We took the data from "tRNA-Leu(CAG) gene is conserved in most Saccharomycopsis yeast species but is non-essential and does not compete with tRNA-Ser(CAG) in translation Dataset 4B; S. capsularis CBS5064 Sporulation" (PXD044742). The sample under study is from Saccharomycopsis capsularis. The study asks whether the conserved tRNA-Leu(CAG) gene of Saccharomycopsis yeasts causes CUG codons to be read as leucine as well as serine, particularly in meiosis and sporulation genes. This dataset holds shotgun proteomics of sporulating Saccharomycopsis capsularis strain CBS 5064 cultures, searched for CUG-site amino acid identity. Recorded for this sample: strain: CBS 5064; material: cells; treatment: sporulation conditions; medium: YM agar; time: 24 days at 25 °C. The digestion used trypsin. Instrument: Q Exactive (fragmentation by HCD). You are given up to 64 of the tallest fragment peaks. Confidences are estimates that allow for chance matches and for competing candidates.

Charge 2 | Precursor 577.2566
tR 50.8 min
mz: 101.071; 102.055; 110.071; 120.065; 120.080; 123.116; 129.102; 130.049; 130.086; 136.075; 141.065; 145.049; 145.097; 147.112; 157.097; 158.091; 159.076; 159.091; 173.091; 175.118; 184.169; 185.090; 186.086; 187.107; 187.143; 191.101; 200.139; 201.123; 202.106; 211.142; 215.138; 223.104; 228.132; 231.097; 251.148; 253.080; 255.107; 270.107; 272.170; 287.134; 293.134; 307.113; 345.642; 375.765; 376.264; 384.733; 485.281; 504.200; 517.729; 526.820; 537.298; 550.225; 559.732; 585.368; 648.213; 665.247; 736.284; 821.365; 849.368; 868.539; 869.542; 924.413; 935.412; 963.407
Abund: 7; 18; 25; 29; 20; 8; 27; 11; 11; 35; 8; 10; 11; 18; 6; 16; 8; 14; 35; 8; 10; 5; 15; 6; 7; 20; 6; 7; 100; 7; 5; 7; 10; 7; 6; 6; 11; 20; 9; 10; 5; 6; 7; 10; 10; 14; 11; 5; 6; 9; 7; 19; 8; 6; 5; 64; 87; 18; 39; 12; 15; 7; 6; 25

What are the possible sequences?
- DRYDDALNAT, 99%

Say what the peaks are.
736.284: b6
665.247: b5
849.368: b7
136.075: immonium Y
173.091: y2-H2O
120.065: y1
963.407: b8
191.101: y2
550.225: b4
102.055: y1-H2O
255.107: b2-NH3
287.134: y3-H2O
517.729: b9++
935.412: a8
648.213: b5-NH3